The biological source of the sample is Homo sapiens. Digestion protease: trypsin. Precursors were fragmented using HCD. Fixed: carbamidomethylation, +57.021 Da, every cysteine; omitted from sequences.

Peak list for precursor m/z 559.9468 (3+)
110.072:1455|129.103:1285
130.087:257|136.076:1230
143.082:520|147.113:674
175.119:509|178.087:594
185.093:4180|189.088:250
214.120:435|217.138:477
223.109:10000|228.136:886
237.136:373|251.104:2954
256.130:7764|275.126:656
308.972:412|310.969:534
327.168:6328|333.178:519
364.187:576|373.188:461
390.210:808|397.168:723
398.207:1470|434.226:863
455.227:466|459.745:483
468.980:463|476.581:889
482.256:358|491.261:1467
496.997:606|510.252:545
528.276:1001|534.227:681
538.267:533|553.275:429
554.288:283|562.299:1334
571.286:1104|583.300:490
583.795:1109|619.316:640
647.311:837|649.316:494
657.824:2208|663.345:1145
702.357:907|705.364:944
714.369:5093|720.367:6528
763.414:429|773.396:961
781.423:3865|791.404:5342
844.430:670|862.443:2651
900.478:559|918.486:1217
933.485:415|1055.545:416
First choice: SYLMQHHPIHTGEK (very high)
Chemical formula: C74H112N22O21S | Calculated monoisotopic mass: 1676.8093 Da | Error: +5.5 ppm | Matched intensity: 46% | Bond coverage: 9 of 13 | Source protein: Zinc finger protein 550 (ZNF550, Q7Z398) | Protein positions: 272-285 | Species: Homo sapiens | Precursor neutral mass: 1676.819 Da | Order taken from the database: S1-Y2, M4-Q5, P8-I9, G12-E13
What each peak is:
y1 +K 147.113
y3 +GE 333.178
y4 +T 434.226
y5 +H 571.286
y7 +PI 781.423
y8 +H 918.486
y8++ 459.745
y9 +H 1055.545
y9++ 528.276
y11++ +MQ 657.824
y12++ +L 714.369
y12+++ 476.581
b2 +SY 251.104
b3 +L 364.187
y1-H2O 129.103
y1-NH3 130.087
y5-H2O 553.275
y7-H2O 763.414
y8-H2O 900.478
y10-H2O++ 583.300
y10-NH3++ 583.795
y11-NH3++ 649.316
y12-H2O++ 705.364
a2 223.109
int(HH) 275.126
int(MQH) 397.168
int(LMQH) 510.252
int(MQHH) 534.227
Imm-H 110.072
Imm-Y 136.076